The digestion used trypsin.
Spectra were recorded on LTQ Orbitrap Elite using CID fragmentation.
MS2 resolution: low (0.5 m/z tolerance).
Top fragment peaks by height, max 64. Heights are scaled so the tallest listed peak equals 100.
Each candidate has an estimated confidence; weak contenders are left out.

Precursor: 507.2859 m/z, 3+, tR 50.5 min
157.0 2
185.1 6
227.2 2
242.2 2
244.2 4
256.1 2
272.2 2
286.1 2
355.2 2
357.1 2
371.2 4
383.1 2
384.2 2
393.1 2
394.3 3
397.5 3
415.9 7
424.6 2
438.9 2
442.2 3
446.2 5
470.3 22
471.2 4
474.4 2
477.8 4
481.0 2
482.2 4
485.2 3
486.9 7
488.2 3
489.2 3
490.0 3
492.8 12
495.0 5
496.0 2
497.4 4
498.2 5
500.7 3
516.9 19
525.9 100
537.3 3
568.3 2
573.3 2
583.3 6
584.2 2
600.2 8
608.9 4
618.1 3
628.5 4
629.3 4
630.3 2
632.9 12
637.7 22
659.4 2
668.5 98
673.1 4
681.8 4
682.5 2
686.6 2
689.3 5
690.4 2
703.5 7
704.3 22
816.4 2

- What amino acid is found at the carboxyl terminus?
  R, arginine.

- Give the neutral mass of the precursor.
  Take the m/z, subtract 1.00728, multiply what remains by 3, and you get 1518.836 Da.

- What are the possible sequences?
  IAAVDPHSGVVLWR (prob. 0.99)

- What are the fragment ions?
  y9^2 525.9
y12^2 668.5
b5 470.3
b7 704.3
y9-18^2 516.9
y11^2 632.9
y10^2 583.3
b2 185.1
b5 13C 471.2
y7 816.4
b3 256.1
b4 355.2
y4 573.3